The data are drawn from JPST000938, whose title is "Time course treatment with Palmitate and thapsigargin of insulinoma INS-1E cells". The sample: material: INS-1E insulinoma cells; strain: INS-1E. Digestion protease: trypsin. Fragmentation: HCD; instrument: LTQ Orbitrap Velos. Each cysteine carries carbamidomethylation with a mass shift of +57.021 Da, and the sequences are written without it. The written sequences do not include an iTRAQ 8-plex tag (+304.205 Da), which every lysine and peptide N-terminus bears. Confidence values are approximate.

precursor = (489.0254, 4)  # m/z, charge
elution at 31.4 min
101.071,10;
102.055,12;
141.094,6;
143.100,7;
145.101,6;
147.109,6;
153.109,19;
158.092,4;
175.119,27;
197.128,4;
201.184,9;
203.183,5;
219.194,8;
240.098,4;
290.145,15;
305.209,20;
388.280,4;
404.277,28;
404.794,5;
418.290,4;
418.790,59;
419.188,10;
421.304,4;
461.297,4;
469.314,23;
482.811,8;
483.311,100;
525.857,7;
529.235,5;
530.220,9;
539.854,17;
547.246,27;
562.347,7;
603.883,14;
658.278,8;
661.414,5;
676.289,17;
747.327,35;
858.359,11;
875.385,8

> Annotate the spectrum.
101.071  imm Q
102.055  imm E
158.092  y1-NH3+
175.119  y1+
290.145  y2+
305.209  cleaved tag
404.277  b1+
418.790  b2++
419.188  y3+
483.311  b3++
529.235  y4-H2O+
530.220  y4-NH3+
539.854  b4++
547.246  y4+
562.347  internal KE
603.883  b5++
658.278  y5-H2O+
676.289  y5+
747.327  y6+
858.359  y7-NH3+
875.385  y7+

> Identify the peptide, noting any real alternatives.
1) VKELQAEQEDR (99%)

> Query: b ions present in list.
b1, b2, b3, b4 and b5.